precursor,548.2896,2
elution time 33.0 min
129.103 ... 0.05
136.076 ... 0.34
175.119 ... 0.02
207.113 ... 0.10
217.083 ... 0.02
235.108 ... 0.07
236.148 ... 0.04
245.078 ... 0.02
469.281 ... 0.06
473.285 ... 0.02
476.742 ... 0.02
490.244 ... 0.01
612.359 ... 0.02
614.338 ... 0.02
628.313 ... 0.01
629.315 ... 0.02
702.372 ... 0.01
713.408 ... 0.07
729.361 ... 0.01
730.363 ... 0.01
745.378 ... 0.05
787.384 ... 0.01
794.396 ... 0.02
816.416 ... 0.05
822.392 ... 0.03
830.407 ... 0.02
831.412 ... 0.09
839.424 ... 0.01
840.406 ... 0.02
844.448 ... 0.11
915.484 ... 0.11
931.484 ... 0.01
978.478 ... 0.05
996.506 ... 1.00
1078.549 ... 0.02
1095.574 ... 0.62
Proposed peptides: {"YAMTRAQRV": "confident"}
Modified residues: none | Elemental formula: C46H78N16O13S | Error: -0.8 ppm | Cleavages seen: 4 of 8 | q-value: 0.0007 | Protein: Catenin beta-1 (CTNNB1, P35222) | Residues: 86-94 | Precursor neutral mass: 1094.565 Da
Explained peaks:
473.29,y4
235.11,b2 +YA
822.39,b7
978.48,b8 +R
612.36,y5-17
713.41,y6-17
844.45,y7-17
915.48,y8-17
207.11,a2
794.40,a7
1095.57,precursor
136.08,imm Y

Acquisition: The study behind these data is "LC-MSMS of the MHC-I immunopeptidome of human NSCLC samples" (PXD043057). The specimen is from Homo sapiens. Frozen tumor tissue homogenized in CHAPS lysis buffer; MHC I complexes immunoprecipitated with W6/32 antibody beads, acid-eluted, peptides desalted on C18 stage tips; label-free nanoLC-MS/MS (C18, positive mode) on Q Exactive HF or Orbitrap Exploris 480. Sample details: material: lung tumor tissue; clinical group: non-small cell lung carcinoma; extract: MHC class I immunoprecipitation (W6/32), eluted peptides. Digestion: none; peptides measured without protease treatment.